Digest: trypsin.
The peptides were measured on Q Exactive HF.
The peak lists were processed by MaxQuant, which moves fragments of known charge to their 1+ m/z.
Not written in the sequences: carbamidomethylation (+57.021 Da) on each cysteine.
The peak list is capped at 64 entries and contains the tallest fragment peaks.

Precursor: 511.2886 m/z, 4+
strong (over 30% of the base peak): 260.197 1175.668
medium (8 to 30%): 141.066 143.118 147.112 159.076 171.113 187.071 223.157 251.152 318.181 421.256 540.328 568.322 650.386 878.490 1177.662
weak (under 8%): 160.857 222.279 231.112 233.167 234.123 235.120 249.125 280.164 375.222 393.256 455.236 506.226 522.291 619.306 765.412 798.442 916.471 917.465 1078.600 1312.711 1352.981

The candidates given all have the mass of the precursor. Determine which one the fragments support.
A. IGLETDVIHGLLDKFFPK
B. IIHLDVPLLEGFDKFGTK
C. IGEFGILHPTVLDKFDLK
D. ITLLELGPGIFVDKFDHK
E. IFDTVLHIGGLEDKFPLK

IGEFGILHPTVLDKFDLK, choice C.

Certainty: very high
Annotated peaks: 143.118 is a2, 147.112 is y1, 159.076 is GE-CO internal, 171.113 is b2, 187.071 is GE internal, 223.157 is LH-CO internal, 235.120 is HP internal, 251.152 is LH internal, 260.197 is y2, 318.181 is FGI internal, 375.222 is y3, 421.256 is GILH internal, 506.226 is DKFD internal, 522.291 is y4, 650.386 is y5, 765.412 is y6, 878.490 is y7, 1078.600 is y9, 1175.668 is y10, 1312.711 is y11